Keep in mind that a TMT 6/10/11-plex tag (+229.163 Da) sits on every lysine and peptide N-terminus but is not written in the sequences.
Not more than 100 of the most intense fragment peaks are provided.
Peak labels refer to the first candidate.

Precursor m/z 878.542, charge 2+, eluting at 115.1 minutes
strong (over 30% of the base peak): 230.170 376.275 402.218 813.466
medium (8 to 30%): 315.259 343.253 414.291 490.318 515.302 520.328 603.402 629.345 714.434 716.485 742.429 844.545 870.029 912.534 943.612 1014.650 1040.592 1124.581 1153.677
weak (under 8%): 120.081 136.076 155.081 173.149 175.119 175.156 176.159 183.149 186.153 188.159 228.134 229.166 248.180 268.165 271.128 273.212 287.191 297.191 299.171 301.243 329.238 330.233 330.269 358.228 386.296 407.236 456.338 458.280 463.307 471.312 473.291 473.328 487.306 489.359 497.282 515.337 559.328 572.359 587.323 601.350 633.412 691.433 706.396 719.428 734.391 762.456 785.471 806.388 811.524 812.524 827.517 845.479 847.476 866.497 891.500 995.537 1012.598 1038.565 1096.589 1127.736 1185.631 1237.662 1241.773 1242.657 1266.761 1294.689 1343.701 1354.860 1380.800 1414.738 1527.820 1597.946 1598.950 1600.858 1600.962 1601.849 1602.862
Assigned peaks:
376.275	y1 +K
490.318	y2 +N
603.402	y3 +L
716.485	y4 +L
844.545	y5 +Q
943.612	y6 +V
1014.650	y7 +A
1127.736	y8 +L
1241.773	y9 +N
1354.860	y10 +I
287.191	b1 +G
402.218	b2 +D
515.302	b3 +I
629.345	b4 +N
742.429	b5 +L
813.466	b6 +A
912.534	b7 +V
1040.592	b8 +Q
1153.677	b9 +L
1266.761	b10 +L
1380.800	b11 +N
473.291	y2-NH3
827.517	y5-NH3
487.306	a3
601.350	a4
714.434	a5
785.471	a6
1012.598	a8
870.029	precursor-NH3++
228.134	internal-IN
299.171	internal-NLA
230.170	tag ion
Sequences that fit:
* GDINLAVQLLNK, probability 99%
Mods: only the fixed ones; Share of listed intensity explained: 60%; Source protein: RE66761p (Tom70, Q8MT29); Taxon: Drosophila melanogaster; Neutral mass: 1755.069 Da

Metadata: Sampled organism(s): Drosophila melanogaster. Digestion enzyme: trypsin. The peptide ions were fragmented by HCD; the mass spectrometer was Orbitrap Fusion.